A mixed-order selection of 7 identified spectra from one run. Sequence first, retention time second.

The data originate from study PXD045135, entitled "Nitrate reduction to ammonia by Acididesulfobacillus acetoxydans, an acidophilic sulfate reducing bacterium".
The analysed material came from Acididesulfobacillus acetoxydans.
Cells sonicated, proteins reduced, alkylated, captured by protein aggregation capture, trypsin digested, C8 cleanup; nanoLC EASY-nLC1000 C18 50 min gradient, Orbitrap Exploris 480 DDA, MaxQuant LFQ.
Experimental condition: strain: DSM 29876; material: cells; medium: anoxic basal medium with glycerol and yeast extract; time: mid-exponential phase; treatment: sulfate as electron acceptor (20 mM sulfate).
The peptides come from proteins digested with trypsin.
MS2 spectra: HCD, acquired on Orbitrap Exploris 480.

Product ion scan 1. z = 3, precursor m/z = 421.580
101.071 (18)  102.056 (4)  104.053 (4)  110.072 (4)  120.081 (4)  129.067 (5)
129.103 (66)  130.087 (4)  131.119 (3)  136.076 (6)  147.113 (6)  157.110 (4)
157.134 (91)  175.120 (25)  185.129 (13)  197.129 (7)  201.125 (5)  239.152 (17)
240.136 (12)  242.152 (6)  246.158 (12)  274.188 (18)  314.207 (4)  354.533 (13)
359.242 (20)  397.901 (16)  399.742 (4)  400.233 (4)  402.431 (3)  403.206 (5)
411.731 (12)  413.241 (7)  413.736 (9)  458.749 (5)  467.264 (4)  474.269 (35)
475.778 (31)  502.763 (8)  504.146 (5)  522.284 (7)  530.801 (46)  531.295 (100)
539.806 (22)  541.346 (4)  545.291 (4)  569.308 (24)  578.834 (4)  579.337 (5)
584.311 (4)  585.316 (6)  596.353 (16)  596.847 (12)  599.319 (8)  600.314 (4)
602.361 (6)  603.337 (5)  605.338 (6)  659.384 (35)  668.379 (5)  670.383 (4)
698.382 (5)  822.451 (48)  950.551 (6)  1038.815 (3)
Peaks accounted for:
mz,ion
175.120,y1 +R
246.158,y2 +A
359.242,y3 +I
474.269,y4 +D
602.361,y5 +K
659.384,y6 +G
822.451,y7 +Y
411.731,y7^2
950.551,y8 +K
475.778,y8^2
539.806,y9^2 +Q
596.353,y10^2 +L
397.901,y10^3
185.129,b2 +AL
157.110,y1-H2O
467.264,y8-NH3^2
530.801,y9-H2O^2
531.295,y9-NH3^2
157.134,a2
242.152,int LQ
101.071,immonium Q
136.076,immonium Y
Candidate: ALQKYGKDIAR
Probability: 0.99
Alternatives: none
tR = 8.6 min

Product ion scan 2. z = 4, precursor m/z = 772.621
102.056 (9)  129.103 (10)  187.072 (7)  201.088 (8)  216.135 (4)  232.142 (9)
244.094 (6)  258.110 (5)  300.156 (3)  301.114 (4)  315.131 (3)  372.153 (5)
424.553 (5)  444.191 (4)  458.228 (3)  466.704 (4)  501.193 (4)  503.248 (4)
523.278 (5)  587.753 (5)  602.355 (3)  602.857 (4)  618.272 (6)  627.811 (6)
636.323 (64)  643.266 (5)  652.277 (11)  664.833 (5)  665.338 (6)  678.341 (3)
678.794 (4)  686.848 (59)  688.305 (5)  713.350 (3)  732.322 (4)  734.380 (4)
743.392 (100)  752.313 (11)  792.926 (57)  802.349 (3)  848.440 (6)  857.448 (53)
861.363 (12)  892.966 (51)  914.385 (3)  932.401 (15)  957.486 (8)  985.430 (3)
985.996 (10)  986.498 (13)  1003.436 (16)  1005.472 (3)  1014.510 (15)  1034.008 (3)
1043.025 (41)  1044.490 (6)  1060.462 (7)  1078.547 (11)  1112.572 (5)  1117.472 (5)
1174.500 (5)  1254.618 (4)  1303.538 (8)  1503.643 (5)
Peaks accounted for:
mz,ion
232.142,y2 +GR
523.278,y9^2
636.323,y11^2 +PE
424.553,y11^3
686.848,y12^2 +T
458.228,y12^3
743.392,y13^2 +L
792.926,y14^2 +V
857.448,y15^2 +E
892.966,y16^2 +A
957.486,y17^2 +E
985.996,y18^2 +G
1014.510,y19^2 +G
1043.025,y20^2 +G
1078.547,y21^2 +A
216.135,b2 +SK
503.248,b5 +ESA
618.272,b6 +D
732.322,b8 +GG
861.363,b9 +E
932.401,b10 +A
466.704,b10^2
1003.436,b11 +A
1060.462,b12 +G
1117.472,b13 +G
1174.500,b14 +G
587.753,b14^2
1303.538,b15 +E
652.277,b15^2
1503.643,b17 +AE
752.313,b17^2
1254.618,y11-NH3
627.811,y11-NH3^2
678.341,y12-NH3^2
734.380,y13-H2O^2
848.440,y15-H2O^2
1034.008,y20-H2O^2
914.385,b10-H2O
985.430,b11-H2O
643.266,b15-H2O^2
678.794,b16-H2O^2
187.072,int AD
201.088,int EA
244.094,int ADG
258.110,int EQ
300.156,int AEV
301.114,int ADGG
315.131,int GGEA
102.056,immonium E
986.498,y18^2 isotope
Candidate: SKESADGGEAAGGGEAEVLTPEEQLSRAEGR
Probability: 0.98
Alternatives: none
tR = 22.5 min

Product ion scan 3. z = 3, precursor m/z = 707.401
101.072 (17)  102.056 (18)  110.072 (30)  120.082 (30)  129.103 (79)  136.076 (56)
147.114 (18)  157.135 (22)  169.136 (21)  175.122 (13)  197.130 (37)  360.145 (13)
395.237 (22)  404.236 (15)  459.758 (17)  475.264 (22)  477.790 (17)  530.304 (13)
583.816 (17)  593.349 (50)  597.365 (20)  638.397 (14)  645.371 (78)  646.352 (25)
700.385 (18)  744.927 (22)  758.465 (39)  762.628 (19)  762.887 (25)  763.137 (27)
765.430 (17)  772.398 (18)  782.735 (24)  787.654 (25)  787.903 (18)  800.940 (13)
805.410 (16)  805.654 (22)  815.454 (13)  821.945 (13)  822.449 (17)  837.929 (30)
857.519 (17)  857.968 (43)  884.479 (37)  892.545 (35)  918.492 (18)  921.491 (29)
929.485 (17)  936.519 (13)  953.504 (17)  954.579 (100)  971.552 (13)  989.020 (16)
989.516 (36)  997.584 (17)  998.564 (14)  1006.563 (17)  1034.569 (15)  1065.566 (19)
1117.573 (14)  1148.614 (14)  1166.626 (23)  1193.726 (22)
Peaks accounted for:
mz,ion
175.122,y1 +R
475.264,y4 +ATQ
645.371,y6 +GL
758.465,y7 +I
857.519,y8 +V
954.579,y9 +P
477.790,y9^2
593.349,b6
404.236,b8^2 +IT
936.519,b9 +E
1065.566,b10 +E
1166.626,b11 +T
583.816,b11^2
395.237,b8-H2O^2
918.492,b9-H2O
459.758,b9-H2O^2
1148.614,b11-H2O
360.145,int TEE
101.072,immonium Q
102.056,immonium E
110.072,immonium H
Candidate: HGTLALITEETPVIGLATQR
Probability: 0.99
Alternatives: none
Another precursor seems to contribute: NQRPLVLAISTNDGLGLNAR/3 at m/z 708.07, with y5 530.304, b8 892.545, y9 929.485, y11 1117.573
tR = 32.7 min

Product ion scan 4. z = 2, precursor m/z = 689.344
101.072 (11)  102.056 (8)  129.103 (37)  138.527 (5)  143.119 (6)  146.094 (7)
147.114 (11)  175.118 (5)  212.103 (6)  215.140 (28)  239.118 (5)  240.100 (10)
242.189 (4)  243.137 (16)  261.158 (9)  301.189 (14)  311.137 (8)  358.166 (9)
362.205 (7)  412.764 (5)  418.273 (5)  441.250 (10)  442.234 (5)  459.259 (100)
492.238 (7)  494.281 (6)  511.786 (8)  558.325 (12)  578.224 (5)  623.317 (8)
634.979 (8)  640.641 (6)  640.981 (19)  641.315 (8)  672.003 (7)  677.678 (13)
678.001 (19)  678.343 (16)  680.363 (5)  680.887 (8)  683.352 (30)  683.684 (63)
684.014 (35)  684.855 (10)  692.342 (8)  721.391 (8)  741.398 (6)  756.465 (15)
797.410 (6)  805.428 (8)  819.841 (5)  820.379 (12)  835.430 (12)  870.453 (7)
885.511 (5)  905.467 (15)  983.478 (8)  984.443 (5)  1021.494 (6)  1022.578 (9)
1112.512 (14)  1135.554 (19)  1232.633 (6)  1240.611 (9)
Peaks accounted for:
mz,ion
147.114,y1 +K
261.158,y2 +N
362.205,y3 +T
459.259,y4 +P
558.325,y5 +V
721.391,y6 +Y
835.430,y7 +N
1135.554,y10 +DGQ
243.137,b2 +LE
358.166,b3 +D
129.103,y1-H2O
441.250,y4-H2O
442.234,y4-NH3
215.140,a2
101.072,immonium Q
102.056,immonium E
Candidate: LEDGQNYVPTNK
Probability: 0.99
Alternatives: none
tR = 13.7 min

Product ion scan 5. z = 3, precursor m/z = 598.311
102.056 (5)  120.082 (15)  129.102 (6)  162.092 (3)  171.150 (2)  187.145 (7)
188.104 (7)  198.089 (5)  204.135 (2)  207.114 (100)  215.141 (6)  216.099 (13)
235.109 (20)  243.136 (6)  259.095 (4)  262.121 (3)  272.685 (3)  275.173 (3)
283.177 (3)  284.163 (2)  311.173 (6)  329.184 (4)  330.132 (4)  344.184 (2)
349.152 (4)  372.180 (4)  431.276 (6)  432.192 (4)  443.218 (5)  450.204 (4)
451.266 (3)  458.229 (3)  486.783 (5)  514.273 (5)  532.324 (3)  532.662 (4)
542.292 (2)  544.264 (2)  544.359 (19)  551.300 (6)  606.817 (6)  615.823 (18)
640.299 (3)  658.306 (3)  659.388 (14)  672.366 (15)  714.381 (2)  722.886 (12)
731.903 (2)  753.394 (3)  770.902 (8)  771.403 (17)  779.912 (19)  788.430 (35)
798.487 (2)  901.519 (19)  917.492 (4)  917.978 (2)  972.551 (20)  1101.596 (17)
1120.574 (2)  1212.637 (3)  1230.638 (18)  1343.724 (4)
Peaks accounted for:
mz,ion
204.135,y2 +GK
275.173,y3 +A
431.276,y4 +R
544.359,y5 +I
272.685,y5^2
659.388,y6 +D
788.430,y7 +E
901.519,y8 +I
451.266,y8^2
972.551,y9 +A
486.783,y9^2
1101.596,y10 +E
551.300,y10^2
1230.638,y11 +E
615.823,y11^2
1343.724,y12 +I
672.366,y12^2
722.886,y13^2 +T
779.912,y14^2 +N
235.109,b2 +SF
349.152,b3 +N
450.204,b4 +T
129.102,y1-H2O
771.403,y7-NH3
542.292,y10-H2O^2
1212.637,y11-H2O
606.817,y11-H2O^2
714.381,y13-NH3^2
770.902,y14-H2O^2
432.192,b4-H2O
207.114,a2
187.145,int TI-CO
188.104,int NT-CO
198.089,int NT-H2O
215.141,int TI
216.099,int NT
243.136,int IE
259.095,int EE
262.121,int FN
311.173,int NTI-H2O
329.184,int NTI
330.132,int EEA
344.184,int TIE
372.180,int IEE
443.218,int IEEA
458.229,int NTIE
102.056,immonium E
120.082,immonium F
Candidate: SFNTIEEAIEDIRAGK
Probability: 0.99
Alternatives: none
tR = 39.2 min

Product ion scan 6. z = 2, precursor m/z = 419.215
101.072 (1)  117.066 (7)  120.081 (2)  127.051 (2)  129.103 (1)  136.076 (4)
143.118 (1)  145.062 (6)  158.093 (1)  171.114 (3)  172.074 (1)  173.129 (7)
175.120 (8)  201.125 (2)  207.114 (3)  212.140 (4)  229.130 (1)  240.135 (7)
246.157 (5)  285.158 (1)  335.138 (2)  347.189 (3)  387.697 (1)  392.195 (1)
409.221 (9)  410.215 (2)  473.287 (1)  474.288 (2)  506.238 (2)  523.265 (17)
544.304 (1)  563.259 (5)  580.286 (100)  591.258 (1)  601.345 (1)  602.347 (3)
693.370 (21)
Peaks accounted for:
mz,ion
175.120,y1 +R
246.157,y2 +A
409.221,y3 +Y
523.265,y4 +N
580.286,y5 +G
693.370,y6 +L
347.189,y6^2
145.062,b2 +GS
158.093,y1-NH3
229.130,y2-NH3
392.195,y3-NH3
506.238,y4-NH3
563.259,y5-NH3
127.051,b2-H2O
240.135,b3-H2O
117.066,a2
410.215,p-H2O^2
143.118,int LG-CO
171.114,int LG
172.074,int GN
173.129,int SL-CO
201.125,int SL
285.158,int LGN
335.138,int GNY
136.076,immonium Y
Candidate: GSLGNYAR
Probability: 0.99
Alternatives: none
tR = 10.2 min

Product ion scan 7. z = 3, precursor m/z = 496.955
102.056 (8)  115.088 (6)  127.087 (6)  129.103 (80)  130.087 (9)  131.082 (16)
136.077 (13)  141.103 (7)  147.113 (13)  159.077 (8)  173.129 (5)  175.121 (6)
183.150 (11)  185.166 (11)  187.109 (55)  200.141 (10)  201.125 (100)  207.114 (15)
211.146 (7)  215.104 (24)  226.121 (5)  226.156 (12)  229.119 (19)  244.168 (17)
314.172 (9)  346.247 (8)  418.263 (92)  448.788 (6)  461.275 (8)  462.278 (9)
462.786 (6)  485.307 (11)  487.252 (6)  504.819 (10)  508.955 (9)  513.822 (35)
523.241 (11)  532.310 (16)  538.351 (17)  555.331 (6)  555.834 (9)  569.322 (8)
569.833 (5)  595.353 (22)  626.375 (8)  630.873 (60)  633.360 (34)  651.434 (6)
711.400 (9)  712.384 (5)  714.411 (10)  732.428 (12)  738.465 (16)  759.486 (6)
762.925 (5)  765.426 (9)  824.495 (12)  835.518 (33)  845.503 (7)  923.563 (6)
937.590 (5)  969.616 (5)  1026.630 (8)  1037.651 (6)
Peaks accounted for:
mz,ion
147.113,y1 +K
759.486,y6
969.616,y8 +PL
485.307,y8^2
1026.630,y9 +G
513.822,y9^2
595.353,y10^2 +Y
630.873,y11^2 +A
229.119,b2 +DI
129.103,y1-H2O
130.087,y1-NH3
504.819,y9-H2O^2
201.125,a2
102.056,immonium E
136.077,immonium Y
Candidate: DIAYGPLKINKEK
Probability: 0.99
Alternatives: none
Another precursor seems to contribute: DVVLKKEDPLLVTADKAK/4 at m/z 496.30, with b2 215.104, b3 314.172, y3 346.247, y4 461.275, y5 532.310, y6 633.360, y7 732.428
tR = 18.1 min